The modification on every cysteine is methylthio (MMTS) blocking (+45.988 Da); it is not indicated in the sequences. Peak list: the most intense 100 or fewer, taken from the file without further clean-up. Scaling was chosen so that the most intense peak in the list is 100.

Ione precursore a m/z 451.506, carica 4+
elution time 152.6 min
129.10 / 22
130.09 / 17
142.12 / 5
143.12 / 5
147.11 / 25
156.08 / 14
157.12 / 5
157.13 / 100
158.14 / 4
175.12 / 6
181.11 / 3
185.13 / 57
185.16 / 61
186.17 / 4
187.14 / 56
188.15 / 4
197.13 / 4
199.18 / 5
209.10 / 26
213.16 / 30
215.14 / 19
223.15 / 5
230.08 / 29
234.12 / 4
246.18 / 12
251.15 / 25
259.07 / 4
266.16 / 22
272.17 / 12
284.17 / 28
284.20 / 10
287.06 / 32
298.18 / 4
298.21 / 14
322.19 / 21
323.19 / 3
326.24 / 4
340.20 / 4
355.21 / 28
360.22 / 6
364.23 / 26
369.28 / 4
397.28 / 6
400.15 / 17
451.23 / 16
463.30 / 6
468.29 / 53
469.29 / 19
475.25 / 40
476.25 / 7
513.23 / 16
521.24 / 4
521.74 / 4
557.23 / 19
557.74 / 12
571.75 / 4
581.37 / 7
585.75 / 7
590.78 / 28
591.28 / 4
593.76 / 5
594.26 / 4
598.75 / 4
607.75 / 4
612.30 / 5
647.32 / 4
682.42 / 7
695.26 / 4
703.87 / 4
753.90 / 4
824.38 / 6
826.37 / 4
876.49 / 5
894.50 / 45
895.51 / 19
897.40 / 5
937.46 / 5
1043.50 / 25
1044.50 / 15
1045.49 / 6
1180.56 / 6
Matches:
1. LALVILHCPDTILAHK - 99%
PTMs: only the fixed ones | Protein match: Oxidant-induced cell-cycle arrest protein 5 (OCA5, P38738) | Position in protein: 329-344 | Species: Saccharomyces cerevisiae | Precursor neutral mass: 1801.995 Da
Annotated peaks:
129.10 → y1-H2O
130.09 → y1-NH3
147.11 → y1
157.13 → a2
158.14 → a2 isotope
181.11 → int AH-CO
185.13 → b2
185.16 → int LV-CO
186.17 → int LV-CO isotope
187.14 → int TI-CO
188.15 → int TI-CO isotope
197.13 → int TI-H2O
209.10 → int AH
213.16 → int LV
215.14 → int TI
223.15 → int LH-CO
251.15 → int LH
259.07 → int HC-CO
266.16 → y2-H2O
284.17 → y2
284.20 → int ALV
287.06 → int HC
298.21 → b3
322.19 → int LAH
323.19 → int LAH isotope
326.24 → int LVI
355.21 → y3
364.23 → int ILH
369.28 → a4
397.28 → b4
400.15 → int LHC
463.30 → int VILH
468.29 → y4
469.29 → y4 isotope
513.23 → int ILHC
581.37 → y5
590.78 → y10 2+
591.28 → y10 2+ isotope
647.32 → y11 2+
682.42 → y6
703.87 → y12 2+
876.49 → y8-H2O
894.50 → y8
895.51 → y8 isotope
1043.50 → y9
1044.50 → y9 isotope
1180.56 → y10

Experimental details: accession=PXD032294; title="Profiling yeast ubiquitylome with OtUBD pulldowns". Sample organism: Saccharomyces cerevisiae. Digestion enzyme: trypsin. The instrument in this experiment was Q Exactive.